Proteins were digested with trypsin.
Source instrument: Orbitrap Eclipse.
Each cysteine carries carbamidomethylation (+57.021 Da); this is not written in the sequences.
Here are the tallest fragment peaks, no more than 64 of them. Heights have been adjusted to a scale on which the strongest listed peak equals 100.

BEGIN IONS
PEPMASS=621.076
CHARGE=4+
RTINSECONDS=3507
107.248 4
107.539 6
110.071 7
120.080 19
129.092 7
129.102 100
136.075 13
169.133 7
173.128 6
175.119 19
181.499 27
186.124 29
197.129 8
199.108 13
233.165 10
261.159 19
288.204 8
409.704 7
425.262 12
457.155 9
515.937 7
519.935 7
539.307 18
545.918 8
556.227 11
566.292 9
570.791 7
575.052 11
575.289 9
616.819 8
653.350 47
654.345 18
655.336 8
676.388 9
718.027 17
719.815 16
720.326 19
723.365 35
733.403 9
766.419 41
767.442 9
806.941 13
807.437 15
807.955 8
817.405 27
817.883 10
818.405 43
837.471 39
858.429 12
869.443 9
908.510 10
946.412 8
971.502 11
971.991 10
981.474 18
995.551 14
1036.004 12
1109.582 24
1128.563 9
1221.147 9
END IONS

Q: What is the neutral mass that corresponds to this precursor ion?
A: 2480.275 Da = 4 × (m/z − 1.00728).

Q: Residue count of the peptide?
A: It has 22 residues.

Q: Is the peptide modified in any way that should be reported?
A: No reportable modification.

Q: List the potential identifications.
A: GKKPEDDVFDKINSAALNNHLR
Reliability: 99%

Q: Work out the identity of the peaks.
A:
* 653.350 = y(5)
* 766.419 = y(6)
* 837.471 = y(7)
* 723.365 = y(19)³⁺
* 186.124 = b(2)
* 1109.582 = y(10)
* 175.119 = y(1)
* 120.080 = imm F
* 539.307 = y(4)
* 807.437 = y(14)²⁺ iso1
* 995.551 = y(9)
* 806.941 = y(14)²⁺
* 858.429 = b(16)²⁺
* 1036.004 = y(18)²⁺
* 425.262 = y(3)
* 971.502 = y(17)²⁺
* 556.227 = int(PEDDV)
* 971.991 = b(18)²⁺
* 908.510 = y(8)
* 869.443 = b(8)
* 733.403 = y(13)²⁺
* 457.155 = int(PEDD)
* 288.204 = y(2)
* 616.819 = precursor-NH3⁴⁺
* 655.336 = b(6)
* 110.071 = imm H

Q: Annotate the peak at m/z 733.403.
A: That peak, m/z 733.403, is y(13)²⁺: the last 13 residues (DKINSAALNNHLR), charge 2+.

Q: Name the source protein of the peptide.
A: DNA topoisomerase I (TGME49_234360, S8F040), residues 599 to 620.

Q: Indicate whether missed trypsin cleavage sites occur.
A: 2, located after K2 and K11.

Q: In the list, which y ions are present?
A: y1, y2, y3, y4, y5, y6, y7, y8, y9, y10, y13, y14, y17, y18 and y19.